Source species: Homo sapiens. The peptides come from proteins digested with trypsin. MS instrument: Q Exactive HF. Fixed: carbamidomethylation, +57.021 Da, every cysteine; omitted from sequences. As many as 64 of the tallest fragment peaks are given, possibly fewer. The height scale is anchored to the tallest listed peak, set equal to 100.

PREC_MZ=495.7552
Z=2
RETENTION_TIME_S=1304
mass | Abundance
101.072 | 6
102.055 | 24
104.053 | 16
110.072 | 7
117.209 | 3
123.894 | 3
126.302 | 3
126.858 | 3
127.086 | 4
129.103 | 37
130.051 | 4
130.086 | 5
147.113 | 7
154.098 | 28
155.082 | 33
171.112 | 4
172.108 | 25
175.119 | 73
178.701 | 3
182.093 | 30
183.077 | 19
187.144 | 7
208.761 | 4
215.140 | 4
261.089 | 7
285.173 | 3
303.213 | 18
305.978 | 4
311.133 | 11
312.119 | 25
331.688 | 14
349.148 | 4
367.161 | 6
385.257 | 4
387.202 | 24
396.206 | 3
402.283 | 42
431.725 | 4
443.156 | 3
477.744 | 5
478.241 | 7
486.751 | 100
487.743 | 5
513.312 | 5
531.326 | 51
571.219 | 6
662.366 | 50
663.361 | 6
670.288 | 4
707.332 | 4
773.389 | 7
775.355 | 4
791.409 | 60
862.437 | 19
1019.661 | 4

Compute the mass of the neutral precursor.
By the relation M = (m/z − 1.00728) × 2, M is 989.496 Da.

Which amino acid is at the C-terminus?
Arginine, symbol R.

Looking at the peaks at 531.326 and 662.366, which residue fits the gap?
Difference 131.040, in line with methionine (M) (residue mass 131.040).

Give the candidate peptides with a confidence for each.
QAEMEVKR
Assignment confidence: 99%
Not ruled out: -

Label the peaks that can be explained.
{"101.072": "a1+", "102.055": "immonium E", "104.053": "immonium M", "172.108": "a2+", "175.119": "y1+", "182.093": "b2-H2O+", "183.077": "b2-NH3+", "261.089": "int. EM", "303.213": "y2+", "311.133": "b3-H2O+", "312.119": "b3-NH3+", "331.688": "y5++", "385.257": "y3-NH3+", "387.202": "y6-H2O++", "396.206": "y6++", "402.283": "y3+", "431.725": "y7++", "443.156": "b4-NH3+", "486.751": "parent-H2O++", "513.312": "y4-H2O+", "531.326": "y4+", "571.219": "b5-H2O+", "662.366": "y5+", "670.288": "b6-H2O+", "773.389": "y6-H2O+", "791.409": "y6+", "862.437": "y7+"}

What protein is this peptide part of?
UBX domain-containing protein 4 (UBXN4, Q92575), residues 302 to 309.